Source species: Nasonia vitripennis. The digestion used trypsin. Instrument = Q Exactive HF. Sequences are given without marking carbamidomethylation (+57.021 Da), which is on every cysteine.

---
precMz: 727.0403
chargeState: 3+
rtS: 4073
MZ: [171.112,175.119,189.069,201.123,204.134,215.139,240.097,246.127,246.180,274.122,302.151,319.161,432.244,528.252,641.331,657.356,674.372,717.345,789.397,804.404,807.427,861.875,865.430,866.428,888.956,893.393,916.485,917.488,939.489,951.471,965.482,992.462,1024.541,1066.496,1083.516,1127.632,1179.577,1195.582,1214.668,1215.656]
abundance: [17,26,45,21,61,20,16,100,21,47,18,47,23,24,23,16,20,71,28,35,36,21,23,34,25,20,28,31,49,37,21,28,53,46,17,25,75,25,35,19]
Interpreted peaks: 204.134 y2; 319.161 y3; 432.244 y4; 674.372 y6; 789.397 y7; 917.488 y8; 1127.632 y10; 1214.668 y11; 807.427 y14(2+); 888.956 y15(2+); 939.489 y16(2+); 1024.541 y18(2+); 189.069 b2; 302.151 b3; 865.430 b15-H2O(2+); 171.112 int. GL; 215.139 int. LT
Ranked matches:
  MGLTYYHVSPLKDLEIN(deam)GK [0.99]
Molecular formula: C99H155N23O30S
Theoretical neutral mass: 2178.1031 Da
Precursor error: -1.8 ppm
Explained intensity: 42%
Cleavages seen: 13 of 18
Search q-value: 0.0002
Protein match: Apolipophorins (100120378, A0A7M7G5E8)
Location: 3244-3262
Organism: Nasonia vitripennis
Residues the ladder does not order: Y6-V8, P10-L11, L14-E15, G18-K19